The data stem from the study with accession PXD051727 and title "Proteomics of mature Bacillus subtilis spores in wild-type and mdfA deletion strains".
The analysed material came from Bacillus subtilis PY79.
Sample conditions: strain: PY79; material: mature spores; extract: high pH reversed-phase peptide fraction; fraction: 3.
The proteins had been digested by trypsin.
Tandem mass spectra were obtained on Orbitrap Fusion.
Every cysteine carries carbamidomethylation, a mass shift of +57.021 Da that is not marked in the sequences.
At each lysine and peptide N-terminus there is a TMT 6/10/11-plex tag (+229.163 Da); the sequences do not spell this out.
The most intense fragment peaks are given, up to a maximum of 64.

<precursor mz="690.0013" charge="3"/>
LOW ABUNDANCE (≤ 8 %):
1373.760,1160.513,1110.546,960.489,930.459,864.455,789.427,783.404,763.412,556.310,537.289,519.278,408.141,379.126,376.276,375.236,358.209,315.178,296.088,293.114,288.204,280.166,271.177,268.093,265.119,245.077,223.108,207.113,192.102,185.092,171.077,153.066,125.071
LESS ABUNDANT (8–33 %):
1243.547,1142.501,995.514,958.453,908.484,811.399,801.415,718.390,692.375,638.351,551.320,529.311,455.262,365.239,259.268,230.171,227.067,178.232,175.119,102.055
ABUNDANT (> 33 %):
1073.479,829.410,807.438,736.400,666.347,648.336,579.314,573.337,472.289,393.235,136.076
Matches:
#1 YWSYEDSTAYTPSIR (0.99)
Calculated monoisotopic mass: 2066.9788 Da
Error: +1.6 ppm
Explained intensity: 86%
Cleavages seen: 14 of 14
From protein: Uncharacterized protein YhbB (yhbB, O31589)
Species: Bacillus subtilis
Order not fixed by the main ion series: none
Annotated peaks: 102.055 -> imm(E), 136.076 -> imm(Y), 175.119 -> y1+, 185.092 -> int PS, 227.067 -> int ED-H2O, 230.171 -> cleaved tag, 245.077 -> int ED, 265.119 -> int YT, 271.177 -> y2-NH3+, 288.204 -> y2+, 293.114 -> int YE, 358.209 -> y3-NH3+, 365.239 -> a1+, 375.236 -> y3+, 393.235 -> b1+, 408.141 -> int YED, 455.262 -> y4-NH3+, 472.289 -> y4+, 551.320 -> a2+, 556.310 -> y5-NH3+, 573.337 -> y5+, 579.314 -> b2+, 638.351 -> a3+, 648.336 -> b3-H2O+, 666.347 -> b3+, 718.390 -> y6-H2O+, 736.400 -> y6+, 789.427 -> y7-H2O+, 801.415 -> a4+, 807.438 -> y7+, 811.399 -> b4-H2O+, 829.410 -> b4+, 908.484 -> y8+, 930.459 -> a5+, 958.453 -> b5+, 995.514 -> y9+, 1073.479 -> b6+, 1110.546 -> y10+, 1142.501 -> b7-H2O+, 1160.513 -> b7+, 1243.547 -> b8-H2O+